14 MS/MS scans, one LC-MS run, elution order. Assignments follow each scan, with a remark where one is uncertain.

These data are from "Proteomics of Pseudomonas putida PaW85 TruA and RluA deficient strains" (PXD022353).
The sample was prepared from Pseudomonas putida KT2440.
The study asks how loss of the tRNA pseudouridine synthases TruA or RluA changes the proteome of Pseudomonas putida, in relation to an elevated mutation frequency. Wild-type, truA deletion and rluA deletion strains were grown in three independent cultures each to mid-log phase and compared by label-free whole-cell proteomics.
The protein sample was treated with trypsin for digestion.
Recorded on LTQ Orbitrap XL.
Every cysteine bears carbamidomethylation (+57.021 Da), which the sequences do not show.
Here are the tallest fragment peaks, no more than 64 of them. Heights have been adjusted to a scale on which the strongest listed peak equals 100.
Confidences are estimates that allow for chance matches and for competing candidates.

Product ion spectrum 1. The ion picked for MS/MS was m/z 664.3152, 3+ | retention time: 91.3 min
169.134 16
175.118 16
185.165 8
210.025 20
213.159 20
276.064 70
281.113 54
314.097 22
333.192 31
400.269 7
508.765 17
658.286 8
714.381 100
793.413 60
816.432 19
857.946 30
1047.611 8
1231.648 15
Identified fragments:
816.43 y7
1231.65 y11
714.38 y13^2
793.41 y15^2
857.95 y16^2
276.06 b2
Rank 1: DCESAPVTADKPAQMIEK via the M+1 peak [90%]

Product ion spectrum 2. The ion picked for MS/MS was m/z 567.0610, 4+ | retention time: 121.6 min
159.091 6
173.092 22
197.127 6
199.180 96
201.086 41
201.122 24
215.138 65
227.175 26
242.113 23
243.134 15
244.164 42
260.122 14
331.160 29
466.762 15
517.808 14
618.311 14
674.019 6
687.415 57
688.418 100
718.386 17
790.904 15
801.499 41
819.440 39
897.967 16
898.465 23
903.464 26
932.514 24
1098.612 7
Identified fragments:
244.16 y2
1098.61 y10
790.90 y14^2
897.97 y16^2
227.18 b2
674.02 b18^3
199.18 a2
898.47 y16^2+i
Rank 1: LLELTLTDHEPAEKTQVTPK via the M+2 peak [85%]

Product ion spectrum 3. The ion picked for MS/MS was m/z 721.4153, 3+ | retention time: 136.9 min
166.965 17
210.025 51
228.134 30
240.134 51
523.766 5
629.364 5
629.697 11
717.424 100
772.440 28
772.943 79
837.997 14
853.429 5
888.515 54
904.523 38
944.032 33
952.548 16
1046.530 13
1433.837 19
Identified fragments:
1433.84 y13
717.42 y13^2
838.00 y15^2
888.52 y16^2
952.55 y17^2
772.44 y14-H2O^2
772.94 y14-NH3^2
944.03 y17-NH3^2
240.13 b3-H2O
228.13 VQ internal
Rank 1: GTVQTIQPLNHGELKLTLAK via the M+1 peak [60%]

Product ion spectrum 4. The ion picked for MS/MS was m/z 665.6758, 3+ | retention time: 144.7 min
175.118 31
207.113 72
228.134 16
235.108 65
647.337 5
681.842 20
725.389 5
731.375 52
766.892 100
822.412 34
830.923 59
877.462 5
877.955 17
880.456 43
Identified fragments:
175.12 y1
681.84 y11^2
731.38 y12^2
766.89 y13^2
830.92 y14^2
880.46 y15^2
235.11 b2
822.41 y14-NH3^2
207.11 a2
228.13 VQ internal
Rank 1: AYVQAVQENEIFRVGDR via the M+1 peak [45%] / AYVQAVQENEVFRVGER via the M+1 peak [45%]
The fragments do not clearly separate these candidates.

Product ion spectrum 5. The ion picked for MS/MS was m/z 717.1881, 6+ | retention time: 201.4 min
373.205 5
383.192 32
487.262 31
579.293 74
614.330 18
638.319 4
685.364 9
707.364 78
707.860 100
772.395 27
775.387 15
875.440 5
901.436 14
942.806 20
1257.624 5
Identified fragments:
614.33 y4
685.36 y5
772.40 y6
901.44 y7
Rank 1: AMTSDPENRVPHLAFQPDSLSAHPILPIEACESAYYLR via the M+2 peak [45%] / AM(ox)TSDPENRVPHLAFQPDALSAHPILPIEACESAYYLR via the M+2 peak [10%]
The fragments do not clearly separate these candidates.

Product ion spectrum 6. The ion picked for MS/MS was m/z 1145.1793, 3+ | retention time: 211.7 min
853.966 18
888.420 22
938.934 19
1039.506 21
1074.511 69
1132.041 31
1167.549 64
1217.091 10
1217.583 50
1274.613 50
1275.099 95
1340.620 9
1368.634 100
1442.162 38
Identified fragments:
888.42 y14^2
938.93 y15^2
1074.51 y18^2
1132.04 y19^2
1167.55 y20^2
1217.09 y21^2
1274.61 y22^2
1368.63 y24^2
1442.16 y25^2
1039.51 y8-NH3
1217.58 y21^2+i
Rank 1: FSEDAFGMDVADASITPCSEFVWRPEQGQR via the M+1 peak [90%]

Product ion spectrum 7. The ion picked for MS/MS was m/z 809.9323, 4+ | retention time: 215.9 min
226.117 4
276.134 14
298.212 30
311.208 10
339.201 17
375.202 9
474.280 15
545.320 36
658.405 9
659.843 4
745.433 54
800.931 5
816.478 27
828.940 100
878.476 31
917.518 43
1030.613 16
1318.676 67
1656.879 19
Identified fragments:
474.28 y3
545.32 y4
658.41 y5
745.43 y6
816.48 y7
917.52 y8
1030.61 y9
298.21 AIL internal
Rank 1: LVQDGPEEQLNQTDKTQPAILTASIALWR via the M+1 peak [85%]

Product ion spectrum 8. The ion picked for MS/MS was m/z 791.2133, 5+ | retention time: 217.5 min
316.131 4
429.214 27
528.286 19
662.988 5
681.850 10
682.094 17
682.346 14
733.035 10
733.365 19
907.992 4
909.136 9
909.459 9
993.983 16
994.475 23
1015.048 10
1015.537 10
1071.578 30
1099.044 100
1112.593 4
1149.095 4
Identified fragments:
993.98 y17^2
662.99 y17^3
1099.04 y19^2
733.04 y19^3
1112.59 b13
316.13 PSM internal
429.21 LPSM internal
528.29 PSMLV internal
733.37 y19^3+i
Rank 1: AGALTVSELAAAGLPSMLVPLPHAIDDHQTHNAQYLAR via the M+3 peak [60%]

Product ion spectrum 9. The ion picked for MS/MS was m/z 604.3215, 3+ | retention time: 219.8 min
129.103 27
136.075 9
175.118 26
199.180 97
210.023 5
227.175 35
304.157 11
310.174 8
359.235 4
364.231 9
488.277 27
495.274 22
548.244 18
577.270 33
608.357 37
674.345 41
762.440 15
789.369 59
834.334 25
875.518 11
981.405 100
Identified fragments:
175.12 y1
359.24 y3
488.28 y4
674.35 y6
789.37 y7
495.27 b4
608.36 b5
762.44 b7
875.52 b8
364.23 LLH internal
Rank 1: MLLHIPGLFDEGELAR [50%] / MLLHIPGLFDADELAR [40%]
The fragments do not clearly separate these candidates.

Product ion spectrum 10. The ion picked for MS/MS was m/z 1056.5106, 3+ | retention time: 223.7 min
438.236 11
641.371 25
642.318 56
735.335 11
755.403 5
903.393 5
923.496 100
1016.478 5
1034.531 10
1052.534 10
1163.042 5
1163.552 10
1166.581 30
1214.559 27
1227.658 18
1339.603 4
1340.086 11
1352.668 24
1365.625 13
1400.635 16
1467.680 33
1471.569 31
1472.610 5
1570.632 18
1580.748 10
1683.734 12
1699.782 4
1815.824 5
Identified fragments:
438.24 y3
642.32 y5
755.40 y6
923.50 y8
1052.53 y9
1166.58 y10
1352.67 y11
1467.68 y12
1580.75 y13
1214.56 b11
1400.64 b12
1034.53 y9-H2O
735.34 b13-H2O^2
Rank 1: EAVANNCGRLEWSVLDWNEPAIGFYQK via the M+1 peak [90%]

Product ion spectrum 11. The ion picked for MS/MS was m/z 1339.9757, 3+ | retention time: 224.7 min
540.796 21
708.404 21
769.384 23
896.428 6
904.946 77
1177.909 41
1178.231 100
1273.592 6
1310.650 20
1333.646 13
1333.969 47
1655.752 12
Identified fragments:
708.40 y6
540.80 y9^2
769.38 y13^2
904.95 y16^2
1310.65 y23^2
896.43 y16-NH3^2
1333.65 precursor-H2O^3
1333.97 precursor-NH3^3
Rank 1: AELGDGFQSTYIDNLEVQLDGVDDRADRTDATLTFR via the M+1 peak [55%]

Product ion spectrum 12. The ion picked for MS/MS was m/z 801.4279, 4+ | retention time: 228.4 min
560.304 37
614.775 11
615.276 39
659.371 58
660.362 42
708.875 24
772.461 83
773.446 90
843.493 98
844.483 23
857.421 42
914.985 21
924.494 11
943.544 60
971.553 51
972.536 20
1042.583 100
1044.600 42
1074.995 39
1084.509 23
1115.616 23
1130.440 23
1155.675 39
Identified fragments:
660.36 y6
773.45 y7
943.54 y9
1044.60 y10
1115.62 y11
914.99 b19^2
Rank 1: AVAGNPPGVAQIKGPDIQDWAATGLLDADVLK via the M+2 peak [55%]

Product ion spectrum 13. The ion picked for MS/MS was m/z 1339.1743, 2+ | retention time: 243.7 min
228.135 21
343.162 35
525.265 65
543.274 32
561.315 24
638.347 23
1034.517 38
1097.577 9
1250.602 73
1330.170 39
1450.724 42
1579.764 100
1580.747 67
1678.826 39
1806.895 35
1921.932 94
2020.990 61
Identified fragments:
561.32 y5
1034.52 y9
1250.60 y11
1450.72 y13
1579.76 y14
1678.83 y15
1806.90 y16
1921.93 y17
2020.99 y18
228.14 b2
343.16 b3
543.27 b5
1097.58 b10
525.27 b5-H2O
638.35 b6-H2O
1330.17 precursor-NH3^2
Rank 1: NLDLSIVDQVETVTDEESKAMAIR via the M+1 peak [98%]

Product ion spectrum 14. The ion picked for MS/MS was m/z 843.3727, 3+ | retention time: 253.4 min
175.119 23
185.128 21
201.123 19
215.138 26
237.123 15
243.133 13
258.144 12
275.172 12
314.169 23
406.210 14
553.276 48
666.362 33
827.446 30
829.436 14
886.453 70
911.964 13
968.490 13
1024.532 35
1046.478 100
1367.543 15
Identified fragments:
275.17 y2
406.21 y3
553.28 y4
666.36 y5
829.44 y6
886.45 y7
1046.48 y8
1367.54 b12
258.14 y2-NH3
237.12 a2
215.14 EL-CO internal
243.13 EL internal
Rank 1: TYGEQMANELDDICGYIFMQK via the M+2 peak [90%]